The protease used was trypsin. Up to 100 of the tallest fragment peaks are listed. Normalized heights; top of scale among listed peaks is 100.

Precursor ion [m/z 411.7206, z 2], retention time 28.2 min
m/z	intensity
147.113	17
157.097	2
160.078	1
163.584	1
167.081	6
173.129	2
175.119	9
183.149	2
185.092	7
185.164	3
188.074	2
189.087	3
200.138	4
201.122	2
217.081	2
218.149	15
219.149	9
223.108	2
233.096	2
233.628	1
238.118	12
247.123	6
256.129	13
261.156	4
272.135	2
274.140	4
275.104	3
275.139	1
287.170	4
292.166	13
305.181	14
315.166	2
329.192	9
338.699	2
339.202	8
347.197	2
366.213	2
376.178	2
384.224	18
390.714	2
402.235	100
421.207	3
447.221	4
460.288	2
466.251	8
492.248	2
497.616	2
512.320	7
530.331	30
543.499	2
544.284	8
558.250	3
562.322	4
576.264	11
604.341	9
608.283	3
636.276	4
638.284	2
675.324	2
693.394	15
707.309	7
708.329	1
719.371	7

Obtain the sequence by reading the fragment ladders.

Precursor m/z 411.7206 at 2+ works out to 821.427 Da neutral mass.

y series, C-terminal end first, starting from the mass of water plus a proton (19.018):
y1 147.113: +128.095 = K
y2 218.149: +71.036 = A
y3 305.181: +87.032 = S
y4 402.235: +97.054 = P
y5 530.331: +128.096 = K
y6 693.394: +163.063 = Y
Delta (MH+ - last y): 129.04 = perhaps E

Result: {129.04}YKPSAK, incomplete where a mass is shown.

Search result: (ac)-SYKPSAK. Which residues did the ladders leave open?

129.04 = (ac)-S (calculated 129.043)
The peptide's calculated mass is 821.428 Da.

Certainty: 0.99
Fragment annotation: 147.113 y1, 218.149 y2, 305.181 y3, 402.235 y4, 530.331 y5, 693.394 y6, 347.197 y6^2+, 421.207 b3, 200.138 y2-H2O, 201.122 y2-NH3, 287.170 y3-H2O, 384.224 y4-H2O, 512.320 y5-H2O, 275.104 b2-H2O, 157.097 internal PS-CO, 167.081 internal PS-H2O, 185.092 internal PS, 238.118 internal PSA-H2O, 256.129 internal PSA, 292.166 internal YK